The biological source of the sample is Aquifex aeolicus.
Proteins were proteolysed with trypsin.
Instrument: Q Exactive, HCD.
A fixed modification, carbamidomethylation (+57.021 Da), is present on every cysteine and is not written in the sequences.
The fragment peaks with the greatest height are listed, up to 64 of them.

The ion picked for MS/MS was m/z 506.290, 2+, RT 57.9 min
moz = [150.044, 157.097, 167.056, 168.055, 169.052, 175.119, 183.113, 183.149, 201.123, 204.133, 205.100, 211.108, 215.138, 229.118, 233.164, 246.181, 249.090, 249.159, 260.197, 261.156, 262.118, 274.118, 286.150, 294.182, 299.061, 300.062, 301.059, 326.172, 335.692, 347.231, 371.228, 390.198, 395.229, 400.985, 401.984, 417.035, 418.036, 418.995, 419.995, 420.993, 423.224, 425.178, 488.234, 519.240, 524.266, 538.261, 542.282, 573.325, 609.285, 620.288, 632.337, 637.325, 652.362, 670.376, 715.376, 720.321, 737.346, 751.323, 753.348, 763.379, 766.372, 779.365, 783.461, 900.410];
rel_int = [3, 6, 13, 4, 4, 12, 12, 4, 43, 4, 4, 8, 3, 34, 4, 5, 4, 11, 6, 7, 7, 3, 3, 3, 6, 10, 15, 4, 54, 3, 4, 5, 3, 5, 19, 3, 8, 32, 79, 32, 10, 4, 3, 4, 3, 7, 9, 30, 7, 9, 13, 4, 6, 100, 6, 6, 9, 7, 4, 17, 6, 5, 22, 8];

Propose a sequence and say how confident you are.
EVLPPEVTK [0.99]

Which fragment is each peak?
y(3): 347.231
y(5): 573.325
y(6): 670.376
y(6)^2+: 335.692
y(7): 783.461
b(2): 229.118
y(6)-H2O: 652.362
b(2)-H2O: 211.108
a(2): 201.123
int PEV: 326.172
int PPEV: 423.224